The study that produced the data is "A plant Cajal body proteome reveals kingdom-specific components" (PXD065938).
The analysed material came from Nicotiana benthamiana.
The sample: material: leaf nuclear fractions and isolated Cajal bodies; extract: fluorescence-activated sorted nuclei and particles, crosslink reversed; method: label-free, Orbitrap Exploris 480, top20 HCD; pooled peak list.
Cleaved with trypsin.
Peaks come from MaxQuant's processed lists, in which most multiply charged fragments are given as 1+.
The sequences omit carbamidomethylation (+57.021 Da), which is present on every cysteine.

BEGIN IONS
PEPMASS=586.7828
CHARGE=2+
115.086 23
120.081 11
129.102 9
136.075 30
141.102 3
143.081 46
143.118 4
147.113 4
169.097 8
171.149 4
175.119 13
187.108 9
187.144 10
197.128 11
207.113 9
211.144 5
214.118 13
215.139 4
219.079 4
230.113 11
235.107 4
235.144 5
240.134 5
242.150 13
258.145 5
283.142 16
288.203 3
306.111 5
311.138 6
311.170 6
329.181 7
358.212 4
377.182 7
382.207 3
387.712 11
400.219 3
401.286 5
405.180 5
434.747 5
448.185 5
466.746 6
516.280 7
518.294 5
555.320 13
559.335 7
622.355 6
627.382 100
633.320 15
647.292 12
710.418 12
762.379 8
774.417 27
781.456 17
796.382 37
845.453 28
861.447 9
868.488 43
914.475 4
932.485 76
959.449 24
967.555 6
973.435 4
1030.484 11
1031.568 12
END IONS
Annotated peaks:
* 175.119 = y(1)
* 518.294 = y(4)
* 633.320 = y(5)
* 796.382 = y(6)
* 959.449 = y(7)
* 1030.484 = y(8)
* 143.081 = b(2)
* 214.118 = b(3)
* 377.182 = b(4)
* 115.086 = a(2)
* 136.075 = imm. Y
First choice: AAAYYDELTR (0.99)
Theoretical neutral mass: 1171.5510 Da | Precursor mass error: +0.1 ppm | Cleavages seen: 6 of 9 | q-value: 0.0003 | Residues whose order the peaks leave open: E7-T9